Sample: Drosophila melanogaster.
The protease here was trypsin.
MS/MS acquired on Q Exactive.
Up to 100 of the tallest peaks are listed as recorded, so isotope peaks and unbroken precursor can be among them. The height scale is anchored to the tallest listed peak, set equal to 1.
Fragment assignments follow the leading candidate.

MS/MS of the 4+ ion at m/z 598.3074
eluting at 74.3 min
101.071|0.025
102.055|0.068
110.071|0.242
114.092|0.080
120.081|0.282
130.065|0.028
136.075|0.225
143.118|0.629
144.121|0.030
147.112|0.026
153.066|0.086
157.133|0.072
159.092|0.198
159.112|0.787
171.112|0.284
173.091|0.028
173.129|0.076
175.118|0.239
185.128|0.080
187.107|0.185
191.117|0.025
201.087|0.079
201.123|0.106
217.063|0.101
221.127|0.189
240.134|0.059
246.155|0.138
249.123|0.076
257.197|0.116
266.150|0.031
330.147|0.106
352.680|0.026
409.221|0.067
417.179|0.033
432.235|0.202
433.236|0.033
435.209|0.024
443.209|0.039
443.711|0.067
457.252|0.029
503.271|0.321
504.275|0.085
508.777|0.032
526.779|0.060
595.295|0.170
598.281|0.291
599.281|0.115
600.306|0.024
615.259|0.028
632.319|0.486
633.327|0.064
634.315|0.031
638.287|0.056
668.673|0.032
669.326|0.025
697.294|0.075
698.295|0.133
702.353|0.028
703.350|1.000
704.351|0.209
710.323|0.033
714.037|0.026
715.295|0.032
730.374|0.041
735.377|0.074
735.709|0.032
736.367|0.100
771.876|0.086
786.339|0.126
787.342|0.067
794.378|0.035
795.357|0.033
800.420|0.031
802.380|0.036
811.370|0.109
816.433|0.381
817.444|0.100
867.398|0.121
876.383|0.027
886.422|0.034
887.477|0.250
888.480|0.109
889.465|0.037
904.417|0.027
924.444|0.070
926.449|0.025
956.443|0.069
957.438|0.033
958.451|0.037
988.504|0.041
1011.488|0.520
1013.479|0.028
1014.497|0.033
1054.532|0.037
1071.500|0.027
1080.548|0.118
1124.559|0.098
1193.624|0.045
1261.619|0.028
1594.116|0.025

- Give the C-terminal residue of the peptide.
  The residue is arginine (R).

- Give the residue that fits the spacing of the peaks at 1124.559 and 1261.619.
  Peak-to-peak difference 137.060; matches histidine (H), residue mass 137.059.

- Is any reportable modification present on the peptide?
  Yes, list oxidation on M5.

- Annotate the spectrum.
  175.118: y1+ +R; 246.155: y2+ +A; 409.221: y3+ +Y; 595.295: y4+ +W; 710.323: y5+ +D; 811.370: y6+ +T; 924.444: y7+ +L; 1011.488: y8+ +S; 1124.559: y9+ +I; 1261.619: y10+ +H; 800.420: y13++ +PLQ; 668.673: y16+++ +M(ox)EK; 702.353: y17+++ +T; 735.377: y18+++ +V; 187.107: b2+ +SV; 889.465: b16-H2O++; 159.112: a2+; 101.071: imm(Q); 102.055: imm(E); 110.071: imm(H); 136.075: imm(Y); 159.092: imm(W); 735.709: y18+++ isotope

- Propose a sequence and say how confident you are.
  * SVVTM(ox)EKPLQHISLTDWYAR (99%)

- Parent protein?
  Tektin (CG3085, A0AMS9), residues 5 to 24 (not unique: other genes encoding it, 1).

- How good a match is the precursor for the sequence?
  The theoretical value, m/z 598.3098, yields a relative error of -4.0 ppm.

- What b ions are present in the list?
  b2.